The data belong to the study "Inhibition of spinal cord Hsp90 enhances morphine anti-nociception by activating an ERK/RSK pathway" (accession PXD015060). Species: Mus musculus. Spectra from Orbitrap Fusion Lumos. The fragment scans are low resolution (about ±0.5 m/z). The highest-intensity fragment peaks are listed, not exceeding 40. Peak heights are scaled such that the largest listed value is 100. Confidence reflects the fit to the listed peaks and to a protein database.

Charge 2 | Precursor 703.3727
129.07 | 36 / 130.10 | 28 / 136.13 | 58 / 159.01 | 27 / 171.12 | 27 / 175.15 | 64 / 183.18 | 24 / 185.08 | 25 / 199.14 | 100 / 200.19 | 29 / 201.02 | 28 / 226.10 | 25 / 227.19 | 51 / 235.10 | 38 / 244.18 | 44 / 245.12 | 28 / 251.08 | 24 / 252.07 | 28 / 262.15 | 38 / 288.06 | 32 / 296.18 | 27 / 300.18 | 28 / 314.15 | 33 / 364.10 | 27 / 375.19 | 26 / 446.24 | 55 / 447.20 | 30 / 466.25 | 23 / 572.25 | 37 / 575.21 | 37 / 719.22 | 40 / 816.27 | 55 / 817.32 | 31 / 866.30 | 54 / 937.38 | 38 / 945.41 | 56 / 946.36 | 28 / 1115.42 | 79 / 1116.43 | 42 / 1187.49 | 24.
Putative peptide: LLSM[+15.9949]ELQEALSR
Conf.: secure, 99%
Monoisotopic mass: 1404.7283 Da
Precursor error: +1.8 ppm
Source protein: Protein canopy homolog 4 (Cnpy4, Q8BQ47)
Residues: 49-60
Species: Mus musculus
Residues whose order the peaks leave open: L6-Q7
Interpreted peaks: y1+ +R at 175.15, y2+ +S at 262.15, y3+ +L at 375.19, y4+ +A at 446.24, y5+ +E at 575.21, y7+ +LQ at 816.27, y8+ +E at 945.41, b2+ +LL at 227.19, b3+ +S at 314.15, b3-H2O+ at 296.18, b5-H2O+ at 572.25, a2+ at 199.14, y7+ iso1 at 817.32, y8+ iso1 at 946.36